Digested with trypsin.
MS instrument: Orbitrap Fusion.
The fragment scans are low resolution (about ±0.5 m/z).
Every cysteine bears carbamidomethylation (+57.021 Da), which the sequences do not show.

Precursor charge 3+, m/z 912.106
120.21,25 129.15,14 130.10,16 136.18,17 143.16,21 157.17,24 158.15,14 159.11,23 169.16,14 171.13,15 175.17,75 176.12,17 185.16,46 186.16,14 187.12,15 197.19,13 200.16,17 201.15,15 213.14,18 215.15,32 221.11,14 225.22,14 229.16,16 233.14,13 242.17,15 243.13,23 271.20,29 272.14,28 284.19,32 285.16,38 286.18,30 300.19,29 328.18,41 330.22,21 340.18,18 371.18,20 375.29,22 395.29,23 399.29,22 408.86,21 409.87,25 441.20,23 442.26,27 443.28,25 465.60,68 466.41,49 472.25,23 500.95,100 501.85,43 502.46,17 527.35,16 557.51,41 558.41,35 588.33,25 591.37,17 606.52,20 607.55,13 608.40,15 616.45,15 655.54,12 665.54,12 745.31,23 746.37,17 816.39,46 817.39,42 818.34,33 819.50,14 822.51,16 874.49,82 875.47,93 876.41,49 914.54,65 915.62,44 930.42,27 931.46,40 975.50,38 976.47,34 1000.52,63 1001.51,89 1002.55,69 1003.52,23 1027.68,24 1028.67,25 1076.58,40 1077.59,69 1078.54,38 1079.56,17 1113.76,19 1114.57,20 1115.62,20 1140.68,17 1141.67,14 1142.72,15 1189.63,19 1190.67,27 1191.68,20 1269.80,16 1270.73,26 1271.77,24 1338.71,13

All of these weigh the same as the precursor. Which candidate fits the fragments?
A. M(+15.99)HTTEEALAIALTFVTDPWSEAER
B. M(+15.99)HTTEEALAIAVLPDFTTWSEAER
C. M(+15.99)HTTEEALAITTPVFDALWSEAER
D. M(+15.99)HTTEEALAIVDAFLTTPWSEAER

Answer: D

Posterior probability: 99%
Peak identities: b9++ 500.95, y7 874.49, y1 175.17, b8++ 465.60, b9 1000.52, b7 816.39, b10++ 557.51, y9 1076.58, b2 285.16, y8 975.50, imm F 120.21, a5 588.33, y1-H2O 157.17, b6 745.31, imm W 159.11, y3 375.29, b7++ 408.86, b2++ 143.16, y10 1189.63, y5 591.37, b12-H2O++ 655.54